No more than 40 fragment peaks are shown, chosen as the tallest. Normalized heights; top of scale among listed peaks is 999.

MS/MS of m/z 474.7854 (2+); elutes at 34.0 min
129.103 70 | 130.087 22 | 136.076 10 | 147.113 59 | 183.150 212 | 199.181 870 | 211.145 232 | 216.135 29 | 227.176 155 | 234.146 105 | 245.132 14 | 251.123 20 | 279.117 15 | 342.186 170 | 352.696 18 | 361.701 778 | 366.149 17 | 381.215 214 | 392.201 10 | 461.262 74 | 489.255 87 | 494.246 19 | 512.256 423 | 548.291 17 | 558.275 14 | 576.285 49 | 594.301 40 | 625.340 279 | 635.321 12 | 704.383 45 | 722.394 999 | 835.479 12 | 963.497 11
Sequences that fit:
#1 LIPLMFSK (prob. 0.99)
PTMs: none
Formula: C46H77N9O10S
Calculated monoisotopic mass: 947.5514 Da
Share of listed intensity explained: 97%
Bonds covered: 7 of 7
Source protein: dTDP-glucose 4,6-dehydratase (rfbB, A0A4P6HLP5)
Precursor neutral mass: 947.556 Da
Fragment ions:
147.113  y1
234.146  y2
381.215  y3
512.256  y4
625.340  y5
722.394  y6
361.701  y6(2+)
835.479  y7
227.176  b2
129.103  y1-H2O
130.087  y1-NH3
216.135  y2-H2O
494.246  y4-H2O
704.383  y6-H2O
352.696  y6-H2O(2+)
199.181  a2
183.150  IP-CO internal
211.145  IP internal
245.132  LM internal
251.123  MF-CO internal
279.117  MF internal
342.186  PLM internal
366.149  MFS internal
392.201  LMF internal
489.255  PLMF internal
576.285  PLMFS internal

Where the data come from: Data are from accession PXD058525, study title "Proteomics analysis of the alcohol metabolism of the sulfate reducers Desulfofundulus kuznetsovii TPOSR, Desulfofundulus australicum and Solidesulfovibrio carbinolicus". Conditions of this sample: material: cells; genotype: wild type; treatment: electron donor: methanol; dose: 20 mM; medium: sulfate basal medium with cobalt and vitamin B12; time: mid-exponential phase. Cleavage enzyme: trypsin. How were the spectra acquired? On Orbitrap Exploris 480, using HCD.